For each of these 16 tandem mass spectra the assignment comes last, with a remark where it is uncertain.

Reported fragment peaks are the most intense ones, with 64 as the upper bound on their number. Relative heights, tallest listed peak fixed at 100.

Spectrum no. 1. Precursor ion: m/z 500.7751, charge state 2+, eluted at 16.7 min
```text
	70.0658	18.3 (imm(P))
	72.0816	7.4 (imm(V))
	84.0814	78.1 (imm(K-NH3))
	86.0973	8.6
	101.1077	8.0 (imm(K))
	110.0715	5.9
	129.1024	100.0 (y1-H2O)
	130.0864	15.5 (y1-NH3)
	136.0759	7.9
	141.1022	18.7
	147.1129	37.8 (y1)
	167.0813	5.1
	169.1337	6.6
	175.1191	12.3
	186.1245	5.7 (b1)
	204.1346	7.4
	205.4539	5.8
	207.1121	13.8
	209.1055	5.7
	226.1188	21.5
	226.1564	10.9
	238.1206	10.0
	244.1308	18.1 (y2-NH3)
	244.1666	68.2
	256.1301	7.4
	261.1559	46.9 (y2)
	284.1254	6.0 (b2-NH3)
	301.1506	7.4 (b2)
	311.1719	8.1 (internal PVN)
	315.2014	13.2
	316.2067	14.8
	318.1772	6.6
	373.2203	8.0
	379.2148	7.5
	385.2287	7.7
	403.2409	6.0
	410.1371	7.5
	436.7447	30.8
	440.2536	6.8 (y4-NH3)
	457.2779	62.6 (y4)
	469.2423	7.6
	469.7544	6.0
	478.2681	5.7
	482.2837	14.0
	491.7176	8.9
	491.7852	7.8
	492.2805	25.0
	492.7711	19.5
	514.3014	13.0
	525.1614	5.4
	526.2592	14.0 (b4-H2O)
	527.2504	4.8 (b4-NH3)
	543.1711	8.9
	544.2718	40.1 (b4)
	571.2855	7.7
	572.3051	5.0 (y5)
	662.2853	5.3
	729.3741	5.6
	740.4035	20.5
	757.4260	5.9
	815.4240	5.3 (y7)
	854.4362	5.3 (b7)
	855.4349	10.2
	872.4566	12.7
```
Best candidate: [+57.0215]-KDKDPVNK, probability 55% / KDK[+57.0215]DPVNK, probability 10% / K[+57.0215]DKDPVNK, probability 5%
The peaks do not settle the modification site.

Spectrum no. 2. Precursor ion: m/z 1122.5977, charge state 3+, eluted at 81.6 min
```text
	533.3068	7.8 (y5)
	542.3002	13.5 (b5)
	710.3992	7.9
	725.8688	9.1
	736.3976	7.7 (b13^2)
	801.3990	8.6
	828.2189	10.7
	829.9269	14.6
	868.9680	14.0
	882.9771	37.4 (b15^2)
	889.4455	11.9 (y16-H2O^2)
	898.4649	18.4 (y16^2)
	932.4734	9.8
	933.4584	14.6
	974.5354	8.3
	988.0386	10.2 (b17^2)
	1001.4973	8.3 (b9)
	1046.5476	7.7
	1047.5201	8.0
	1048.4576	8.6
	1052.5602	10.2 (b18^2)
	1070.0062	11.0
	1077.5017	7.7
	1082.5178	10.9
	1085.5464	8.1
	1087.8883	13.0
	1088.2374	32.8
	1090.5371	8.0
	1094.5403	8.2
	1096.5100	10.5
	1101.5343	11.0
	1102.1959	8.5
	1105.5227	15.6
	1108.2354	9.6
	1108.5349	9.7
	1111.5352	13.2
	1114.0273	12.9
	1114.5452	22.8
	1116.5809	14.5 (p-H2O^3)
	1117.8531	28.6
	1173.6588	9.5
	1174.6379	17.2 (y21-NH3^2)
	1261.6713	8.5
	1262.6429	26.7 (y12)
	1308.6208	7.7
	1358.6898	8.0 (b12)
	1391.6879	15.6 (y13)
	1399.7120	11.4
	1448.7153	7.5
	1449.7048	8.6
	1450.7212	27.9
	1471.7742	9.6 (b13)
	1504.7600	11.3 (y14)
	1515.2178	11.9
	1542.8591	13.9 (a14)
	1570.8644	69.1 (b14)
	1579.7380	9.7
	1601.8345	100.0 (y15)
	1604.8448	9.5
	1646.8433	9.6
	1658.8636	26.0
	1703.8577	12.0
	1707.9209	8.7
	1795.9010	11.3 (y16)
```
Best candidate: LNSVQSSERPLFLVH[+57.0215]PIEGSTTVFHSLASR, probability 40%

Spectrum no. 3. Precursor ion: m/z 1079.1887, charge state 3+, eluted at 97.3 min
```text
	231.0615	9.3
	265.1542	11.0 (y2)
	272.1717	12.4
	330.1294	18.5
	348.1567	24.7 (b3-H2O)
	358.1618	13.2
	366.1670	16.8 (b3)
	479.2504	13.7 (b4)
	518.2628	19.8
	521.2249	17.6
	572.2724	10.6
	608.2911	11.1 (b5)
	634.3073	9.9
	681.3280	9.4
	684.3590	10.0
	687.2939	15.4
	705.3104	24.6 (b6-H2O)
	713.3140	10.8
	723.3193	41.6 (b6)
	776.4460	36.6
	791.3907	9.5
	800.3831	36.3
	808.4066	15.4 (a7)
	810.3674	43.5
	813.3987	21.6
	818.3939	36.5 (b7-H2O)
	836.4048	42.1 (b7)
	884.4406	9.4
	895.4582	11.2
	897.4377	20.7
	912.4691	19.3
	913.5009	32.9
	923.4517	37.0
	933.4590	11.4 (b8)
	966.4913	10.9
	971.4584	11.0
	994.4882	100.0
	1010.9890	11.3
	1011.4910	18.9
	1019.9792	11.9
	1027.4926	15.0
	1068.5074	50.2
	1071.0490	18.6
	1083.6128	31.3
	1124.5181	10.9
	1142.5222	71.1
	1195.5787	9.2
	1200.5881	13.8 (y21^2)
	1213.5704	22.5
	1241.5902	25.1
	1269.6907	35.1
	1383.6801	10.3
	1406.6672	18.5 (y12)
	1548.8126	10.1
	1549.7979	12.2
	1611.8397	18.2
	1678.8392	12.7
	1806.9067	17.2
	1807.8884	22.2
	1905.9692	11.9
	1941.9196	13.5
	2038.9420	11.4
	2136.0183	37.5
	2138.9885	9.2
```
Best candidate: TTYLEDLPPPPEYELAPSKLEEEVDDVF, probability 90%

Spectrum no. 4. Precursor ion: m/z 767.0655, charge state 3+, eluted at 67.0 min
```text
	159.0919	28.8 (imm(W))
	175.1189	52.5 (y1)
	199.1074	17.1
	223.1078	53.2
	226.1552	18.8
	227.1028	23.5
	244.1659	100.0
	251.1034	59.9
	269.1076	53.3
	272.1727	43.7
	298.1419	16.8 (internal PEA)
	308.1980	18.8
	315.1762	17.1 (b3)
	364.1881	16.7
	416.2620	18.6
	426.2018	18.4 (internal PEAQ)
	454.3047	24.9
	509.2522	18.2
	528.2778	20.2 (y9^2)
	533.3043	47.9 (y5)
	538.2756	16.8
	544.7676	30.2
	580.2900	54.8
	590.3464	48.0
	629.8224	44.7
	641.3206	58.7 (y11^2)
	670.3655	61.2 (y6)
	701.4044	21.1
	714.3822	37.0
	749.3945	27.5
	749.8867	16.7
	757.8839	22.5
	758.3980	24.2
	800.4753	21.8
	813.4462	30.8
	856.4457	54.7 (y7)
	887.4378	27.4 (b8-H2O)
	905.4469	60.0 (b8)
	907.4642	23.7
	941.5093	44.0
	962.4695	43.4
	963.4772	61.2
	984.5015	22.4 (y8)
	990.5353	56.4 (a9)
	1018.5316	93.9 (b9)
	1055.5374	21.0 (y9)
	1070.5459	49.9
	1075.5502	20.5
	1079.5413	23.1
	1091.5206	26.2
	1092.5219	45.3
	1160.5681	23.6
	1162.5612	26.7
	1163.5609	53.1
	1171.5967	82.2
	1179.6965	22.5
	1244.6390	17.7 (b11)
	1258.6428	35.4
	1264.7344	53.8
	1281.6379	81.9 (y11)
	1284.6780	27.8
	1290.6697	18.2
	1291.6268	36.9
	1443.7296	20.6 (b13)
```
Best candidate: SARW[+15.9949]LSTSIPEAQWHSSLAR, probability 35%

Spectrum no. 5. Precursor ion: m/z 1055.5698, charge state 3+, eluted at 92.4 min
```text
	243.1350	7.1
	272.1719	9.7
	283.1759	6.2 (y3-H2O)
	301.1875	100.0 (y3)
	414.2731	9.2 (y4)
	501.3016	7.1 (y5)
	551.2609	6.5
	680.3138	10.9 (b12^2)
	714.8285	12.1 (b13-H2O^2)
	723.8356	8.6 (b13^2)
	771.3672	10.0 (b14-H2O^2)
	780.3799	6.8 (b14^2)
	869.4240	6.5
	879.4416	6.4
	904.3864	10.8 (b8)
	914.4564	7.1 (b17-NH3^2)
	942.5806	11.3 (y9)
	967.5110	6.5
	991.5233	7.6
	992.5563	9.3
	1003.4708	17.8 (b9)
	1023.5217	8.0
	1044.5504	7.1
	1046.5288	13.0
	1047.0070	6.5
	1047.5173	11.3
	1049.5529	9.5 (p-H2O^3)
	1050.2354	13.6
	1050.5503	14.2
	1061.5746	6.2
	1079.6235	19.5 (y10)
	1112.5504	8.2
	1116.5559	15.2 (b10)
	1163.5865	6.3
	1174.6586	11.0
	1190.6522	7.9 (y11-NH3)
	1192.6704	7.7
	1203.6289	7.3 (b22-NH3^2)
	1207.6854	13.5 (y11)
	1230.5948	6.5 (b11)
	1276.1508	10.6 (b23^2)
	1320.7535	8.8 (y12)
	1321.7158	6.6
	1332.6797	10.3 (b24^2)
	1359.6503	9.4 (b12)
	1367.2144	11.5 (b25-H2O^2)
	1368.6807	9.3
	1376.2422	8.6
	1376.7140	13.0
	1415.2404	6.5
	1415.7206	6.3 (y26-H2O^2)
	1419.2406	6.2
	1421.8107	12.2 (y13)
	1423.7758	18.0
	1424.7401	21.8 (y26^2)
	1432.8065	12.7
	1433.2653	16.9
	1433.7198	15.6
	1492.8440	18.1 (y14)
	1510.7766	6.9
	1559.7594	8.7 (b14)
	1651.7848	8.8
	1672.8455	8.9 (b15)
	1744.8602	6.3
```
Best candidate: K[+14.0157]SSQC[+57.0215]NGQVLNESLIATLQHSLQLSLPGK, probability 80%

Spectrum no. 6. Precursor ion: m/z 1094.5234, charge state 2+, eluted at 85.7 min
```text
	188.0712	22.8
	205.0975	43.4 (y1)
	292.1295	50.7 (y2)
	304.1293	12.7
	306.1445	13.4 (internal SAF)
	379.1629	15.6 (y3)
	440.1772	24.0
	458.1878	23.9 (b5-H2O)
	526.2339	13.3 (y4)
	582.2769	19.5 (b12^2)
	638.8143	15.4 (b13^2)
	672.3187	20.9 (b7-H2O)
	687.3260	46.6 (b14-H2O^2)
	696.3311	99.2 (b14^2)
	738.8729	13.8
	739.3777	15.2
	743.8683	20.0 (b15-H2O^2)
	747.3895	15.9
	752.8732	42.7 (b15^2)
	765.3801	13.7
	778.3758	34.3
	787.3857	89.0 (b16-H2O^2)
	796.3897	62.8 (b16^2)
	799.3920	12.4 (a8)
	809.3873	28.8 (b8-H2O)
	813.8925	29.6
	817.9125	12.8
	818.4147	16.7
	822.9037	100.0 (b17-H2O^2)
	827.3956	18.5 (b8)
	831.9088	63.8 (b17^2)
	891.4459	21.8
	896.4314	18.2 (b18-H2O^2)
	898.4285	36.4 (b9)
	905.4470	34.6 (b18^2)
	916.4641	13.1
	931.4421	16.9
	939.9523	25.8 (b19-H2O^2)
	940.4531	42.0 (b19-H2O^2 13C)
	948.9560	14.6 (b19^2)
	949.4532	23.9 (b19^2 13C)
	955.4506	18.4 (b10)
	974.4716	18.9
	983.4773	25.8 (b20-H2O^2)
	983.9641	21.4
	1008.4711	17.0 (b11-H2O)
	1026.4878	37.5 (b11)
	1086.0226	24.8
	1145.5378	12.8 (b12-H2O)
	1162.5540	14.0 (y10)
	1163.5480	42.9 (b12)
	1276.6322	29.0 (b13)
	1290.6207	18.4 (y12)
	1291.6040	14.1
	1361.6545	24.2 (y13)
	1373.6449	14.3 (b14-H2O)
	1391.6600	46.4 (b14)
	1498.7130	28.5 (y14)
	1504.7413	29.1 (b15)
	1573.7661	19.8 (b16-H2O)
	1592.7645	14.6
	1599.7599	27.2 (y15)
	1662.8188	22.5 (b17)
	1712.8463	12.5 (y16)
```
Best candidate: ETSSALTHAGAHLDLSAFSSW, probability 99%

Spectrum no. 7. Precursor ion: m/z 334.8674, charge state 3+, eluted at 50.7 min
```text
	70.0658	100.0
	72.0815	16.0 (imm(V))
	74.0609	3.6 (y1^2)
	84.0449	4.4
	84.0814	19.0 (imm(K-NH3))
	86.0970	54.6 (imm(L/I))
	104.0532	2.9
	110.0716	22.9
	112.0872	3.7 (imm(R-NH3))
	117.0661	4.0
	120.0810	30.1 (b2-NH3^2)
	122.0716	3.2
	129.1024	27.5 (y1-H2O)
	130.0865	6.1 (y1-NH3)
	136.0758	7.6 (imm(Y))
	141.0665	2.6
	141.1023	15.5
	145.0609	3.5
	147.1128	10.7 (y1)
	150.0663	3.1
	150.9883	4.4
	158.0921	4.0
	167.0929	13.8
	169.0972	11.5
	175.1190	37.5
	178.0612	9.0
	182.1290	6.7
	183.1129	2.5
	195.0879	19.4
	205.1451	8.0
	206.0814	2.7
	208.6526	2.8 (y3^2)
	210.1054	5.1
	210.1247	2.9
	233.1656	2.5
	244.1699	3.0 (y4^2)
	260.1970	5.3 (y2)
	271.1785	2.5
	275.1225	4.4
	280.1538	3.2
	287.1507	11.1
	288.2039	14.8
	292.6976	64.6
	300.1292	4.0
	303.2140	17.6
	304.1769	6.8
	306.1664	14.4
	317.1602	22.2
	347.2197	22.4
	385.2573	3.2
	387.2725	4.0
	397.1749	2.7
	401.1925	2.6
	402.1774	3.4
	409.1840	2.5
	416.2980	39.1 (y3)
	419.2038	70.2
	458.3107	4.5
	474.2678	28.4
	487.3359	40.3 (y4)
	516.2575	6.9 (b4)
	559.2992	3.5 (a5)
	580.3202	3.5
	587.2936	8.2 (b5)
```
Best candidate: RVD[-18.0106]YARLK, probability 80%

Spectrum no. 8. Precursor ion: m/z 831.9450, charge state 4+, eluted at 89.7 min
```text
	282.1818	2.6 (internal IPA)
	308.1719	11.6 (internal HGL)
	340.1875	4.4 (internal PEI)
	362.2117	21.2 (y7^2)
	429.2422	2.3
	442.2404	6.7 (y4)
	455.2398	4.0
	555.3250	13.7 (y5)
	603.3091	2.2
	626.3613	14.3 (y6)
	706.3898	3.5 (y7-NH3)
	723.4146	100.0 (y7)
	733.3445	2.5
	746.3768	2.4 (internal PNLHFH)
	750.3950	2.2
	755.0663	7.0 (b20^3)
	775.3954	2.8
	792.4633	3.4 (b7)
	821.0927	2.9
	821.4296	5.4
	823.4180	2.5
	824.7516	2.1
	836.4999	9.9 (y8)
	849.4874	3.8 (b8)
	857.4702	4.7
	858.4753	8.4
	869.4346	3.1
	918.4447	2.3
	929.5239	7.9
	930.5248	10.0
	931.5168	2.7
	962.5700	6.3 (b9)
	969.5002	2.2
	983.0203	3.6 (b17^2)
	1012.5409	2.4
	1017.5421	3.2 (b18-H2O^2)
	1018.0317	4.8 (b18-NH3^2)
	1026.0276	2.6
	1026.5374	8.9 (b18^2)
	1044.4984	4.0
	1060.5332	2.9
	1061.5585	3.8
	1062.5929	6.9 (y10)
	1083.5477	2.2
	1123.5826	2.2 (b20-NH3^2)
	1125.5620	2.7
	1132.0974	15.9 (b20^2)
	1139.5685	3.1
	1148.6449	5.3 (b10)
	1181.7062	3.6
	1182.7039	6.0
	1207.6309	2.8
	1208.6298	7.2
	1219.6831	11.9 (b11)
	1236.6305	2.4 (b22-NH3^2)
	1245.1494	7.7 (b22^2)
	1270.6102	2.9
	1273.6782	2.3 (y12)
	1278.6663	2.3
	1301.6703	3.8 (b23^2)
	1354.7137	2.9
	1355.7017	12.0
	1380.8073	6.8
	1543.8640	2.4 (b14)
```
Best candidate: VLLSLEHGLWAPNLHFHSPNPEIPALLD[-18.0106]GR, probability 35%

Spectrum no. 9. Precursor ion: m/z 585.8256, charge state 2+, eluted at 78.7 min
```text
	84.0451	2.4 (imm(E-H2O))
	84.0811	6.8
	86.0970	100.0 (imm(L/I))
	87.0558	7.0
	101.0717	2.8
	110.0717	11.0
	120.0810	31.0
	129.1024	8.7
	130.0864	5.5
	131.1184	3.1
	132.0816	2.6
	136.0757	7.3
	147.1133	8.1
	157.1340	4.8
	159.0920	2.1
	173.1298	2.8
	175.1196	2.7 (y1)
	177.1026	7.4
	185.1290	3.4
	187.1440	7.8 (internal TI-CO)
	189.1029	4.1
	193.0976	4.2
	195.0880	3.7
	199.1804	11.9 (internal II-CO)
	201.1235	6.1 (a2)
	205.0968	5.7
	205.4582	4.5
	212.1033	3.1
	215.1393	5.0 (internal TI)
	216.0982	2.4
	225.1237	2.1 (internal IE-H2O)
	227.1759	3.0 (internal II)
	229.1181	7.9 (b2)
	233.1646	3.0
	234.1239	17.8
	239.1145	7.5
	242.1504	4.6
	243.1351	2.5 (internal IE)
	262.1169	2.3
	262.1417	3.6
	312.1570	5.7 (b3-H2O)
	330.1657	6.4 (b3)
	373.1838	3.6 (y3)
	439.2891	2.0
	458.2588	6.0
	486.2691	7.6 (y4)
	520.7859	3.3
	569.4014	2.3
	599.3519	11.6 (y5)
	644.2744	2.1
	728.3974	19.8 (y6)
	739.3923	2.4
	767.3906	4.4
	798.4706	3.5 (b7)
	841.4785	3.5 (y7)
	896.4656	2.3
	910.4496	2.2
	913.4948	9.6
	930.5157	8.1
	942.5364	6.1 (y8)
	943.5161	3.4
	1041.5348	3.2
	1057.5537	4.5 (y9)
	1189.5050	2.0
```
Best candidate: IDTIEIITD[-18.0106]R, probability 55% / IDTIEIIT[-18.0106]DR, probability 35%
The peaks do not settle the modification site.

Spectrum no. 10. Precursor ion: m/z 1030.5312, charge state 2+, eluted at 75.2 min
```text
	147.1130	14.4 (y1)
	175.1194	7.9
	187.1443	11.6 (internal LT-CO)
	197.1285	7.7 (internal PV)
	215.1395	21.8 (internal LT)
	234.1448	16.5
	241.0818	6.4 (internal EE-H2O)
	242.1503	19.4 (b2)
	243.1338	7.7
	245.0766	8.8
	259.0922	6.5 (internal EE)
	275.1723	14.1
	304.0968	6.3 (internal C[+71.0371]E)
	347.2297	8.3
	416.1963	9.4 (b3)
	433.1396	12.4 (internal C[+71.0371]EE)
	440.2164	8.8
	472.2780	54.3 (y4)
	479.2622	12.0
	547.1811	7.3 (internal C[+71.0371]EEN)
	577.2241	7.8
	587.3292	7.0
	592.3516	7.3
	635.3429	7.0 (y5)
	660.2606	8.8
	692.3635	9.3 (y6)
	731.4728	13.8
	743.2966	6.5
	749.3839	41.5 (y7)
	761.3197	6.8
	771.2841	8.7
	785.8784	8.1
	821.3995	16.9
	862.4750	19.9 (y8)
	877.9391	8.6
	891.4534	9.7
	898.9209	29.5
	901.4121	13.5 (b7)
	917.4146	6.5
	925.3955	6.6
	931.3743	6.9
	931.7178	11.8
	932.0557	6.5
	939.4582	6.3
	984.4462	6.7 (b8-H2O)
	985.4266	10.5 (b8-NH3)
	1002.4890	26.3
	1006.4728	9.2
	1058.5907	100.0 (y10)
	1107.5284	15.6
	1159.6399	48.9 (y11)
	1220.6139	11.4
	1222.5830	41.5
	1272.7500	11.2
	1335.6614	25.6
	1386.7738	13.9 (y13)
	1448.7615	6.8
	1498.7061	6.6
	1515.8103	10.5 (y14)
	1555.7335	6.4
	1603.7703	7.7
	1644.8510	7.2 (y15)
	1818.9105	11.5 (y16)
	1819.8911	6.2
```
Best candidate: IQC[+71.0371]EENLTPVIGGYPVEK, probability 90%

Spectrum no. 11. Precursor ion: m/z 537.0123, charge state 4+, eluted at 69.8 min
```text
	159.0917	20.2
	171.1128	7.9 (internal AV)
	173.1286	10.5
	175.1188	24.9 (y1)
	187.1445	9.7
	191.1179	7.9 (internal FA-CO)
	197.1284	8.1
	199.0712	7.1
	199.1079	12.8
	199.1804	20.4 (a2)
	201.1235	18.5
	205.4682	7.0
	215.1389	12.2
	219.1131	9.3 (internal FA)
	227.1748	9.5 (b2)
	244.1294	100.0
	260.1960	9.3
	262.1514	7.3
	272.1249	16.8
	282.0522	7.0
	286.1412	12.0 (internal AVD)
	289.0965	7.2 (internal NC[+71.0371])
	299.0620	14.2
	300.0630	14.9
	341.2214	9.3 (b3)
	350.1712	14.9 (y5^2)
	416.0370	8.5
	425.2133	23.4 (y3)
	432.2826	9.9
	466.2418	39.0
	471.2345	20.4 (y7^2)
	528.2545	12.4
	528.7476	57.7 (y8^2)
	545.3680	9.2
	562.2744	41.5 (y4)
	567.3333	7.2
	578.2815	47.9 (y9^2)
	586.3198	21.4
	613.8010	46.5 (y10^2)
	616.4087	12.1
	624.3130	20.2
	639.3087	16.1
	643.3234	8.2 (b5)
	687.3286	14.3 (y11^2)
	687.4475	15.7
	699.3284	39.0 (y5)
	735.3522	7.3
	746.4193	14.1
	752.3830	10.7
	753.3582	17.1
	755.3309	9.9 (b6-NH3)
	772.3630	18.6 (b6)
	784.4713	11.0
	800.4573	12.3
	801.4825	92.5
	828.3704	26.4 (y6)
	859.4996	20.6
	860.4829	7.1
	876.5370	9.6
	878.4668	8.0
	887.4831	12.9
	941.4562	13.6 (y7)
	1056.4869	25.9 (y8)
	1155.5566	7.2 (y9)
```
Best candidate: LLNC[+71.0371]QEFAVDLEHHSYR, probability 70%

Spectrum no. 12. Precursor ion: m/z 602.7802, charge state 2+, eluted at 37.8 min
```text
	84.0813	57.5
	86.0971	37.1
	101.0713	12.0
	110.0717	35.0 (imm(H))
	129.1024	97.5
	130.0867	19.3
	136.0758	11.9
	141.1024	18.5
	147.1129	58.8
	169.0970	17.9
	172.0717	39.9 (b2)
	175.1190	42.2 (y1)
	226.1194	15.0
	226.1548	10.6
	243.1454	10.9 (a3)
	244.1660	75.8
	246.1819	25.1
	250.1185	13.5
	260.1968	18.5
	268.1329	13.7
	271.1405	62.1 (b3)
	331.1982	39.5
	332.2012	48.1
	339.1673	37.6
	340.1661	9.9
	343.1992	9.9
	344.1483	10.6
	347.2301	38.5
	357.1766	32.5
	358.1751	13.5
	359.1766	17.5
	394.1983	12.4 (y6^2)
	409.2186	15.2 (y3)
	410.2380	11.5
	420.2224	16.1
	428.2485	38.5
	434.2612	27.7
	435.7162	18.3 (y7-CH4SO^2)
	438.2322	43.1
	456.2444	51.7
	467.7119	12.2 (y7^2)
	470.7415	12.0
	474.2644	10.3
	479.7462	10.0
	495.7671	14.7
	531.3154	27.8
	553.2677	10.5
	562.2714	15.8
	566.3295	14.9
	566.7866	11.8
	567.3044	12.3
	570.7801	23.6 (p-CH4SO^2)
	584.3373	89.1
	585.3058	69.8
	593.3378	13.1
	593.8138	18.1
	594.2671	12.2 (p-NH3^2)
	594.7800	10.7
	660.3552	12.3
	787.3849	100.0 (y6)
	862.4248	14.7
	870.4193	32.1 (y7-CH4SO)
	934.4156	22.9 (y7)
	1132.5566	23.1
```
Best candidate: NGVM[+15.9949]PSH[+57.0215]FSR, probability 60%

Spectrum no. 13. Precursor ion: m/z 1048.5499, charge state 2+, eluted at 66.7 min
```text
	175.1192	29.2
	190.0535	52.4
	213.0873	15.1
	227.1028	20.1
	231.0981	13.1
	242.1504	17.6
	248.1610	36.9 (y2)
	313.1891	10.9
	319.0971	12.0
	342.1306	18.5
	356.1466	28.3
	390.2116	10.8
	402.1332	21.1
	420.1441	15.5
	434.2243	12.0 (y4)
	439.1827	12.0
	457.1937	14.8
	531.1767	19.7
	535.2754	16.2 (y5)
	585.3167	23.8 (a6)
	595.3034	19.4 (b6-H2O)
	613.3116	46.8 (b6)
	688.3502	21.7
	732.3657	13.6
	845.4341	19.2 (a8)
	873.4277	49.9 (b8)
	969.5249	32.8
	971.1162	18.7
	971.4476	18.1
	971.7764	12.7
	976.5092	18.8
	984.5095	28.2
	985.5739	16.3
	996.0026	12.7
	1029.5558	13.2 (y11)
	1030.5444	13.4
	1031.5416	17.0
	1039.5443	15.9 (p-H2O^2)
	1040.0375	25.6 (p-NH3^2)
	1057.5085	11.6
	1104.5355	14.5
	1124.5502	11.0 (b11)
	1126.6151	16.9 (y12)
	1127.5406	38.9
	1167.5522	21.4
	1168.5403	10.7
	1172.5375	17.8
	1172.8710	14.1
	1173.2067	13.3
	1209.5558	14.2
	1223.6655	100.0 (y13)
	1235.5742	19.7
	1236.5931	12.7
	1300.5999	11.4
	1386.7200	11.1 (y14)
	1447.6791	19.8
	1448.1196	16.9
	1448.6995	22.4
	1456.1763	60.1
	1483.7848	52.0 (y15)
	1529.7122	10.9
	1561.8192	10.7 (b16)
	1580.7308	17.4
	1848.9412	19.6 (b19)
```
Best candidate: FVAGTHPYPPGPGVALTADTK, probability 90%

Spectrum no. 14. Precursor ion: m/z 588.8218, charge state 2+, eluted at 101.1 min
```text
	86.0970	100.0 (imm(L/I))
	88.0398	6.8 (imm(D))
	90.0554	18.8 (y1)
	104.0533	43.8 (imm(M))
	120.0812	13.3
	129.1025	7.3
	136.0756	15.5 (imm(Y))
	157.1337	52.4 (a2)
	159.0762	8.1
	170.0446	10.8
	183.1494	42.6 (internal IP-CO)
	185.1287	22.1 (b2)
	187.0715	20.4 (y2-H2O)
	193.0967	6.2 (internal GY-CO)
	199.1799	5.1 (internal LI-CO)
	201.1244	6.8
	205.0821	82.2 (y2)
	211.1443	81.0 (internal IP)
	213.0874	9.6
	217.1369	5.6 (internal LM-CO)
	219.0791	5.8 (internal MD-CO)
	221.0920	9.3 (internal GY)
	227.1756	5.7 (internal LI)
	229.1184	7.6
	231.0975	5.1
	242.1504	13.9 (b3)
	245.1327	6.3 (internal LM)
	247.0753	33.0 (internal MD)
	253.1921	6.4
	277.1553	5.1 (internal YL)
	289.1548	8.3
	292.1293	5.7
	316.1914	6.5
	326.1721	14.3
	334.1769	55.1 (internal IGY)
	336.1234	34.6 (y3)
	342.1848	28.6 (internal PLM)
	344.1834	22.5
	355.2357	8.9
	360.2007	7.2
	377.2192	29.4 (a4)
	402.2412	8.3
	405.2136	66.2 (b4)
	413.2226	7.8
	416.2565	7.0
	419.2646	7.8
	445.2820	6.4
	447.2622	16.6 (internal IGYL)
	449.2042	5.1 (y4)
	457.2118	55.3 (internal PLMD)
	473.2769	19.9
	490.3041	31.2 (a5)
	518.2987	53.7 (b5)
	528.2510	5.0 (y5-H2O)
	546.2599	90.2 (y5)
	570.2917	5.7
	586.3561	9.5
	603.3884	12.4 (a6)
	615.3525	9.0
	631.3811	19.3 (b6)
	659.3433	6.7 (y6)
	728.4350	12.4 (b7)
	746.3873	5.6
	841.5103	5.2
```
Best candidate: AIGYLIPLMDA, probability 99%

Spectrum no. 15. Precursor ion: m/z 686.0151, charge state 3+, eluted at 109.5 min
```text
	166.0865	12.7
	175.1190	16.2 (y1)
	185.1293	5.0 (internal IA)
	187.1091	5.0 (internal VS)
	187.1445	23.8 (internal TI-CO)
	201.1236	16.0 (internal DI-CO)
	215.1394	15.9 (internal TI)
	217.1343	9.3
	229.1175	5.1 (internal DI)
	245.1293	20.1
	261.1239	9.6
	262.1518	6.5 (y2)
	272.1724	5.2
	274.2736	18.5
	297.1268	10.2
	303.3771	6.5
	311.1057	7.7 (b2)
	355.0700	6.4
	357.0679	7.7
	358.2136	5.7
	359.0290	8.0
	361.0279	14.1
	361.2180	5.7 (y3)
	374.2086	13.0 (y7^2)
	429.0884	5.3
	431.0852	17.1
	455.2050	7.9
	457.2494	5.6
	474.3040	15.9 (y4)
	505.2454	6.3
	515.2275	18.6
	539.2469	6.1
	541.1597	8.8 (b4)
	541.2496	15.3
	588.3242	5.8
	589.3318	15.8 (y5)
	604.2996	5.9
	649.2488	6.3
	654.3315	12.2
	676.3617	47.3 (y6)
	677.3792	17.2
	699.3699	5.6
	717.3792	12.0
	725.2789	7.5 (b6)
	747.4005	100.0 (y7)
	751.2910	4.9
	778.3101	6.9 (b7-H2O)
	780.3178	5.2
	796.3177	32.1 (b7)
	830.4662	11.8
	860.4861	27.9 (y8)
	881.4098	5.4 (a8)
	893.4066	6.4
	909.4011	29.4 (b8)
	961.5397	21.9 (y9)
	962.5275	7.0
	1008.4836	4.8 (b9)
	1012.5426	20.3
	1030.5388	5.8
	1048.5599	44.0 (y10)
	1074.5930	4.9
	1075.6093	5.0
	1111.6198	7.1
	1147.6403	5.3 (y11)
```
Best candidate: FM[+31.9898]DDIAALVSTIASDIVSR, probability 90%

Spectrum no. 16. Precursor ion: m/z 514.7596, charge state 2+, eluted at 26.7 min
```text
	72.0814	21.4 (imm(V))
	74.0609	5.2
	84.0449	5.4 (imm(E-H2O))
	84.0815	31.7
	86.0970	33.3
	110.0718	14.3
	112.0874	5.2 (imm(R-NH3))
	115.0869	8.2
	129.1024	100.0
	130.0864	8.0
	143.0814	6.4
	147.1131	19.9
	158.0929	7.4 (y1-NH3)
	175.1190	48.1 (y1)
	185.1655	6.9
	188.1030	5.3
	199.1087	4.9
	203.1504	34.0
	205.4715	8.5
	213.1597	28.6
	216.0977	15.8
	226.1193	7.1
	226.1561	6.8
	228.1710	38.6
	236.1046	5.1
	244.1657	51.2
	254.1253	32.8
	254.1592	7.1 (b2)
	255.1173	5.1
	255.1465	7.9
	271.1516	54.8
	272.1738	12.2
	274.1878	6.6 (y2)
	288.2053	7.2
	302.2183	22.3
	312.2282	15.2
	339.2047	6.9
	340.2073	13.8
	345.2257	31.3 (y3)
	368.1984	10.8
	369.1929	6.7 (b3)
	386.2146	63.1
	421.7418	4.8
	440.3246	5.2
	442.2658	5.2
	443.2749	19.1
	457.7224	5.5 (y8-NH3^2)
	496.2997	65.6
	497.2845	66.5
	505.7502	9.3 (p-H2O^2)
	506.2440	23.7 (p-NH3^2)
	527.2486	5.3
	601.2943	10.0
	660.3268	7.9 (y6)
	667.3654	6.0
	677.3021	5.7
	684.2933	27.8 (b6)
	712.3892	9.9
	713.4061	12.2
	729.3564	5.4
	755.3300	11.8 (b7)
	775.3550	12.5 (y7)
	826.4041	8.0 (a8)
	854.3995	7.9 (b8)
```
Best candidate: PRDAEDAVR, probability 98%

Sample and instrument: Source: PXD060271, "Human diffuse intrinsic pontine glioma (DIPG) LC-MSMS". Species: Homo sapiens. Recorded for this sample: material: cells; extract: anti-Flag immunoprecipitation. Enzymatic digestion was performed using trypsin. The fragmentation method was HCD, and the measurements were made on Q Exactive HF.